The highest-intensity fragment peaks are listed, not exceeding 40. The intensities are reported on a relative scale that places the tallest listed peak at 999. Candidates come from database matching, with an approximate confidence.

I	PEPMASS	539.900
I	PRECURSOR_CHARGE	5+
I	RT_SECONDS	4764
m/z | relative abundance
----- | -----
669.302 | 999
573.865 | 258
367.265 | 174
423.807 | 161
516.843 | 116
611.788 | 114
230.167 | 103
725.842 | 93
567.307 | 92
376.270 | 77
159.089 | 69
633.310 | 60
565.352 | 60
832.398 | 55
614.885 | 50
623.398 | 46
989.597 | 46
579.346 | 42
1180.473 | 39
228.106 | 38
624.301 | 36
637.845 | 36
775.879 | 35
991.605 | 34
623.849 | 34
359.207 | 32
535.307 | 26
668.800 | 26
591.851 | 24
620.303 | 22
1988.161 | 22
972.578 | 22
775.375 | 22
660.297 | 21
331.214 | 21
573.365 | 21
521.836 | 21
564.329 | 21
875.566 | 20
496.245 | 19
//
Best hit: (tmt)-EYTAGREADDIVNWLK(tmt)K(tmt)
Confidence: high
Modified residues: a TMT 6/10/11-plex tag on the N-terminus, a TMT 6/10/11-plex tag on K16 and a TMT 6/10/11-plex tag on K17; Formula: C113[13C]12H198N27[15N]3O35; Explained intensity: 78%; Cleavages seen: 9 of 16; Species: Mus musculus; Stretches of unproven order: Y2-D9
Annotation: 376.270 -> y1; 367.265 -> y2 2+; 423.807 -> y3 2+; 516.843 -> y4 2+; 573.865 -> y5 2+; 623.398 -> y6 2+; 359.207 -> b1; 611.788 -> b9 2+; 669.302 -> b10 2+; 725.842 -> b11 2+; 775.375 -> b12 2+; 832.398 -> b13 2+; 565.352 -> y5-NH3 2+; 614.885 -> y6-NH3 2+; 660.297 -> b10-H2O 2+; 331.214 -> a1; 159.089 -> Imm-W; 230.167 -> cleaved tag; 775.879 -> b12 2+ isotope

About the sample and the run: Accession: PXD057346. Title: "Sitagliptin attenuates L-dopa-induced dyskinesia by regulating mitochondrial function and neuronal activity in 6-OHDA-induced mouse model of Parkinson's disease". organism=Mus musculus. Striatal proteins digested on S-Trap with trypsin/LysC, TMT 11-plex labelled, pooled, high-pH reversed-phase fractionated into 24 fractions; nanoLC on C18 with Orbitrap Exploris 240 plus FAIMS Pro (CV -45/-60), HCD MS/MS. Sample details: run type: fraction series; material: striatum; mixed conditions: vehicle + L-dopa and sitagliptin + L-dopa; fraction: fraction 09. Proteins were proteolysed with trypsin. Acquisition: HCD on Orbitrap Exploris 240.